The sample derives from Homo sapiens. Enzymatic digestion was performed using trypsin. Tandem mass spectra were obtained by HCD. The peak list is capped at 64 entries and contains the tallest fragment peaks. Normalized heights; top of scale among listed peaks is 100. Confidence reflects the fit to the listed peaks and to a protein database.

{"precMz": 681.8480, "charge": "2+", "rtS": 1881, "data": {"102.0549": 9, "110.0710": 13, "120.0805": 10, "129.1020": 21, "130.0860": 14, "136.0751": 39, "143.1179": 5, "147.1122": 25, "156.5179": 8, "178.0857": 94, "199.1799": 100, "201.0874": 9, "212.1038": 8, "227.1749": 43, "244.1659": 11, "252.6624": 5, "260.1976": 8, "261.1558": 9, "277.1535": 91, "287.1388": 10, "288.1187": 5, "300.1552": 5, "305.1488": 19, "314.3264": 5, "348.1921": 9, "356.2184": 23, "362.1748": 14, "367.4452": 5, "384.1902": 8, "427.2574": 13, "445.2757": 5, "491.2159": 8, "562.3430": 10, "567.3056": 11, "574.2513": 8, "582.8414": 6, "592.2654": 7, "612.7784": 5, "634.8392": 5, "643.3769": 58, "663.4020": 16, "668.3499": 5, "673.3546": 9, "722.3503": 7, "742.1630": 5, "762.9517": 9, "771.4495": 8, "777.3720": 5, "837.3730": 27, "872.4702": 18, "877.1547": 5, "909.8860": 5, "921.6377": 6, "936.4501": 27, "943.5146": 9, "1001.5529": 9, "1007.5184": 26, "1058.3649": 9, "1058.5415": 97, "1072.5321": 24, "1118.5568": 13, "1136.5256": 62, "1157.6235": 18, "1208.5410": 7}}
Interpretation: (ac)-YVGETQPTGQIK, very strong, 99%
Modified residues: acetylation on the N-terminus | Molecular formula: C60H95N15O21 | Theoretical neutral mass: 1361.6827 Da | Matched intensity: 49% | Cleavages seen: 9 of 11 | Stretches of unproven order: P7-T8, G9-Q10
Assignments: 102.0549 (Imm-E) | 129.1020 (y(1)-H2O) | 130.0860 (y(1)-NH3) | 136.0751 (Imm-Y) | 147.1122 (y(1)) | 178.0857 (a(1)) | 260.1976 (y(2)) | 277.1535 (a(2)) | 287.1388 (b(2)-H2O) | 288.1187 (int. GET) | 305.1488 (b(2)) | 362.1748 (b(3)) | 384.1902 (int. QPTG) | 445.2757 (y(4)) | 491.2159 (b(4)) | 574.2513 (b(5)-H2O) | 592.2654 (b(5)) | 643.3769 (y(6)) | 771.4495 (y(7)) | 872.4702 (y(8)) | 1058.5415 (y(10)) | 1157.6235 (y(11))